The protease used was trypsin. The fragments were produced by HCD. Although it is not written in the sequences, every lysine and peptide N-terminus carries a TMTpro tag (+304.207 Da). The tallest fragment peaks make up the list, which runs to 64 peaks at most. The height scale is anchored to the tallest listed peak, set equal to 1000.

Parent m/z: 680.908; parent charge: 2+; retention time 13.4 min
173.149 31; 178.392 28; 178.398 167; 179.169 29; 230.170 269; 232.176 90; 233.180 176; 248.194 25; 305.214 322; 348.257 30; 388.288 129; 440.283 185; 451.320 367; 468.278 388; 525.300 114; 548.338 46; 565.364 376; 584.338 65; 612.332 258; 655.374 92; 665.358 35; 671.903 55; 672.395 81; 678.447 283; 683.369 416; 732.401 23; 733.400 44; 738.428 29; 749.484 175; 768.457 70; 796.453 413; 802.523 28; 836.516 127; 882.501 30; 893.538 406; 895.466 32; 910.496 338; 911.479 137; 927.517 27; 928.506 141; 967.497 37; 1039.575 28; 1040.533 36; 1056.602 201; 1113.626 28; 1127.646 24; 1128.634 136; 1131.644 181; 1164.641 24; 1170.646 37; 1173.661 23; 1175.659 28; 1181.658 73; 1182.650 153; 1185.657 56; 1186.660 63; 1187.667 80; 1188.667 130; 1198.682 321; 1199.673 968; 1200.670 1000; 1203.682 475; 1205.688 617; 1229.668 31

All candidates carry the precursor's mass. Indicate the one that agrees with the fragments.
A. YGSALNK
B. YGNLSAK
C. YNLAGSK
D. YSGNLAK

Best fit: A
Matched b and y ions: 12 for A, 6 for B, 4 for C and 6 for D.

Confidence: 0.99
Ions assigned:
y1: 451.320
y2: 565.364
y3: 678.447
y4: 749.484
y5: 836.516
y6: 893.538
b1: 468.278
b2: 525.300
b3: 612.332
b4: 683.369
b5: 796.453
b6: 910.496
y2-NH3: 548.338
b4-H2O: 665.358
a1: 440.283
a3: 584.338
a4: 655.374
a5: 768.457
a6: 882.501
p-H2O^2+: 671.903
p-NH3^2+: 672.395
whole tag: 305.214